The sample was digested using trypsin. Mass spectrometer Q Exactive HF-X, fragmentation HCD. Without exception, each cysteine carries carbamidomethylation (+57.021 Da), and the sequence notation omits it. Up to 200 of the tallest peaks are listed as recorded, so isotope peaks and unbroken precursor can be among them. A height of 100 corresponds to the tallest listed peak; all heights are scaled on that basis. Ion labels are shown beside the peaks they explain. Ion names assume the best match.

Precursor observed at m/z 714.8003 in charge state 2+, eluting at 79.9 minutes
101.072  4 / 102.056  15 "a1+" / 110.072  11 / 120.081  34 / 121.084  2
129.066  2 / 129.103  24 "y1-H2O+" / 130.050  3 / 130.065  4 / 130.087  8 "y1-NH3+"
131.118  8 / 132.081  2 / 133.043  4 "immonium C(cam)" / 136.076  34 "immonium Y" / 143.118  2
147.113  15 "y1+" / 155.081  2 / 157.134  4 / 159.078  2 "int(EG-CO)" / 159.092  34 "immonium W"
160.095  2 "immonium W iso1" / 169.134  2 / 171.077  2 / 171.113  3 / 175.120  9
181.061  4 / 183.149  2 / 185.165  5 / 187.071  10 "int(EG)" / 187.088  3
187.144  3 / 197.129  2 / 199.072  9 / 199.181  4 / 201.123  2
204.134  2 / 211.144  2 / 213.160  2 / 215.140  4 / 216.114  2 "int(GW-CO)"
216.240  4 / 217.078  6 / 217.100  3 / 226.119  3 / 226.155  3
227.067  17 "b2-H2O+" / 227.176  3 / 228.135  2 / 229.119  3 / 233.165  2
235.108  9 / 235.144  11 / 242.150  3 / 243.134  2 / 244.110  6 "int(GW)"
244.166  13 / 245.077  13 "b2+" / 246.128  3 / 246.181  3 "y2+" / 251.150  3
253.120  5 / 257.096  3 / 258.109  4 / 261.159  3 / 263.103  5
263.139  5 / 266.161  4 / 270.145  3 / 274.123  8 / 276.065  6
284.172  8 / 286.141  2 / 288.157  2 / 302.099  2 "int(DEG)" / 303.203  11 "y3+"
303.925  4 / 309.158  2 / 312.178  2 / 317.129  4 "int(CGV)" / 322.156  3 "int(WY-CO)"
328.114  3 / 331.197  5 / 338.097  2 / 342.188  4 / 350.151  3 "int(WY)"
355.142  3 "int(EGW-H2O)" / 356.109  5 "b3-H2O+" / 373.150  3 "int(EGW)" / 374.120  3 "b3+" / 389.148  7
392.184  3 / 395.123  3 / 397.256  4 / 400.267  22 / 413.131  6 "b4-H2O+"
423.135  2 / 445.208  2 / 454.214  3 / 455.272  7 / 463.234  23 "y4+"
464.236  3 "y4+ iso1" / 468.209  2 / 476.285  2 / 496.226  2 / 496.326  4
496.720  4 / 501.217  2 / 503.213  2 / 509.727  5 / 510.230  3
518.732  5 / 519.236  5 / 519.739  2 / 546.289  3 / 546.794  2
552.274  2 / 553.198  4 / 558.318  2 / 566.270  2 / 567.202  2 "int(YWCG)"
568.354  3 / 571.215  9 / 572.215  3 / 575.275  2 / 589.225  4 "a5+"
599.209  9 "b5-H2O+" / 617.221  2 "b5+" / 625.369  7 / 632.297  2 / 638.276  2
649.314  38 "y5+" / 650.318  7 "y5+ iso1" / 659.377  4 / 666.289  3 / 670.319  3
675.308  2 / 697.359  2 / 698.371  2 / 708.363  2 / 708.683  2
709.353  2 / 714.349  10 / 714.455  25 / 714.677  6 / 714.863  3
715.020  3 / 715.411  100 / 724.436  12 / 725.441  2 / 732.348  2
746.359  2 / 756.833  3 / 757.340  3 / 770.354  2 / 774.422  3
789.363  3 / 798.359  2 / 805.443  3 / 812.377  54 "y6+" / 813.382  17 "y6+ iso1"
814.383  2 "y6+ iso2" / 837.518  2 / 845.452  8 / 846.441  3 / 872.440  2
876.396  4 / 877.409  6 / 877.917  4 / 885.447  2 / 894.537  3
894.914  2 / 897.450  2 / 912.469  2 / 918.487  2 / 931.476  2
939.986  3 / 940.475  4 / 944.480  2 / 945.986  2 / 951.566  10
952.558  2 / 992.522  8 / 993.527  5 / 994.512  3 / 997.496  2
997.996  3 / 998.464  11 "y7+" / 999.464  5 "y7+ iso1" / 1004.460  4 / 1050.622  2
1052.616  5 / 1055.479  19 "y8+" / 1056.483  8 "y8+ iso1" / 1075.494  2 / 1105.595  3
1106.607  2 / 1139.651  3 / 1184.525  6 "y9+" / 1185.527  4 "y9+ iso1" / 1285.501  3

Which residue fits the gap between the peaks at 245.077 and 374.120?
Taking the difference yields 129.043, in agreement with glutamate (E), residue mass 129.043.

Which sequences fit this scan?
EDEGWYWCGVK
Assignment confidence: 0.99

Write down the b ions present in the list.
b2, b3 and b5.